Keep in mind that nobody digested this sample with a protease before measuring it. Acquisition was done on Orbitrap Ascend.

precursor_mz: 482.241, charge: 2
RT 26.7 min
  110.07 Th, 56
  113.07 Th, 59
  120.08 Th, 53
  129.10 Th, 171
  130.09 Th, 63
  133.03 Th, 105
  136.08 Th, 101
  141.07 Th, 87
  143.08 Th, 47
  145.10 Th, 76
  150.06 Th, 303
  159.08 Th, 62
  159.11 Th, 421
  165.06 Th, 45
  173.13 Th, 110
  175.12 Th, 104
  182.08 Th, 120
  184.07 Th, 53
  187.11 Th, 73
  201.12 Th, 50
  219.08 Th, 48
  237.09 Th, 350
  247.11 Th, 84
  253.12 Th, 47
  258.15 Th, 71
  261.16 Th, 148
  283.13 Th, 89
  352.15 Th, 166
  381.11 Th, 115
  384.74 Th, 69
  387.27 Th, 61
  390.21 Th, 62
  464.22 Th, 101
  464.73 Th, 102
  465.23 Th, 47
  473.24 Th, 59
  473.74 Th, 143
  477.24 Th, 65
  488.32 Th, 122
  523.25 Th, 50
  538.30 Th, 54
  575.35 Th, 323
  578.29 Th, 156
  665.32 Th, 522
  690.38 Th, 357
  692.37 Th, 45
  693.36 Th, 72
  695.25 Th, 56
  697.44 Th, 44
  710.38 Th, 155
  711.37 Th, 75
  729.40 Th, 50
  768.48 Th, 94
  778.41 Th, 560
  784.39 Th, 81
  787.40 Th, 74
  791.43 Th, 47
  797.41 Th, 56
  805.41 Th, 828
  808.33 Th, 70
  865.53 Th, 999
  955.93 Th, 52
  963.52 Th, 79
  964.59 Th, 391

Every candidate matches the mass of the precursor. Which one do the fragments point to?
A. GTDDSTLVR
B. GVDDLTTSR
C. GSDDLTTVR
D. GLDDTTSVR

The answer is A, GTDDSTLVR.

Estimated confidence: confident
Interpreted peaks: 175.12 = y1, 387.27 = y3, 488.32 = y4, 575.35 = y5, 690.38 = y6, 805.41 = y7, 159.08 = b2, 787.40 = y7-H2O, 141.07 = b2-H2O, 473.24 = p-H2O(2+)
Probable second peptide in the scan: SVLSTSTNR, 2+, precursor 482.76. Ions: 187.11 = b2, 390.21 = y3, 477.24 = y4, 578.29 = y5, 665.32 = y6, 778.41 = y7